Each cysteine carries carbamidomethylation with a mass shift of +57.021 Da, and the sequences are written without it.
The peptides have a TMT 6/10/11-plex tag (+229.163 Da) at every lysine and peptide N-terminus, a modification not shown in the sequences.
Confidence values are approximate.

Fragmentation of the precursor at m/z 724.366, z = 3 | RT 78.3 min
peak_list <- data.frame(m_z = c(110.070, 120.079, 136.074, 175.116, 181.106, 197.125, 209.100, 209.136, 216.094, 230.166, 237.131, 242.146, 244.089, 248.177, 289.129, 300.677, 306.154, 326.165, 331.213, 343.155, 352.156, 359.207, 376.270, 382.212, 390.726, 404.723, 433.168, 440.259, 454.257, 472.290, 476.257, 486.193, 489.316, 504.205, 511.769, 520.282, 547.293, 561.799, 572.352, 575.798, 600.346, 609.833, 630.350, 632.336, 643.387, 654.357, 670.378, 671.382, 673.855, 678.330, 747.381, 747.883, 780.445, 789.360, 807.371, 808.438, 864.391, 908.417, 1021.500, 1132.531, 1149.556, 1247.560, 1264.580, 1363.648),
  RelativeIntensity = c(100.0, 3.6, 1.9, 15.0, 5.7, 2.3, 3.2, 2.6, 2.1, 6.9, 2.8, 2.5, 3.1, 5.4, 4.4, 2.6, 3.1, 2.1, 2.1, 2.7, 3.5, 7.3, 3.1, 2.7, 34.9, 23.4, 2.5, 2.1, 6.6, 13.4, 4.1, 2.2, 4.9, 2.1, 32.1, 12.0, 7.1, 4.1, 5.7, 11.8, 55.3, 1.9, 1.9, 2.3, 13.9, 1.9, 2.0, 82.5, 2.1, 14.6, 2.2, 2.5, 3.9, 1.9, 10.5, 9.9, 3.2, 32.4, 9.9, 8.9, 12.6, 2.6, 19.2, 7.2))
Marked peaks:
y1	175.116
y2	306.154
y4	476.257
y5	547.293
y6	678.330
y7	807.371
y8	908.417
y9	1021.500
y10	1149.556
y11	1264.580
y12	1363.648
b1	359.207
b2	472.290
b3	600.346
b4	671.382
b5	808.438
b5++	404.723
b6++	454.257
b7++	511.769
b8++	575.798
b9++	632.336
b11++	747.381
y2-NH3	289.129
y7-H2O	789.360
y10-NH3	1132.531
y11-NH3	1247.560
b4-NH3	654.357
b10-H2O++	673.855
a1	331.213
a3	572.352
a4	643.387
a5	780.445
internal AH-CO	181.106
internal AH	209.100
internal HV-CO	209.136
internal DQ-CO	216.094
internal HV	237.131
internal LQ	242.146
internal DQ	244.089
internal VDQ	343.155
internal HVD	352.156
internal TEMA	433.168
imm(H)	110.070
tag ion	230.166
b11++ isotope	747.883
Proposed sequence: ELQAHVDQITEMAAVMR (confidence 0.99)
Elemental formula: C89[13C]4H156N25[15N]O29S2; Theoretical neutral mass: 2170.1077 Da; Share of listed intensity explained: 86%; Backbone bonds with an ion: 15 of 16; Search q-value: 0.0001; From protein: FGFR1 oncogene partner 2 homolog (Fgfr1op2, Q9CRA9); Location: 171-187; Taxon: Mus musculus

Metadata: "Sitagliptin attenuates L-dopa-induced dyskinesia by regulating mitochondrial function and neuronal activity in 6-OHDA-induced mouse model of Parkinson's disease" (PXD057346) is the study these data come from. Sample: Mus musculus. Sample details: run type: fraction series; material: striatum; mixed conditions: vehicle + L-dopa and sitagliptin + L-dopa; fraction: fraction 01. Digested with trypsin. Spectra were acquired by HCD fragmentation; the instrument was Orbitrap Exploris 240.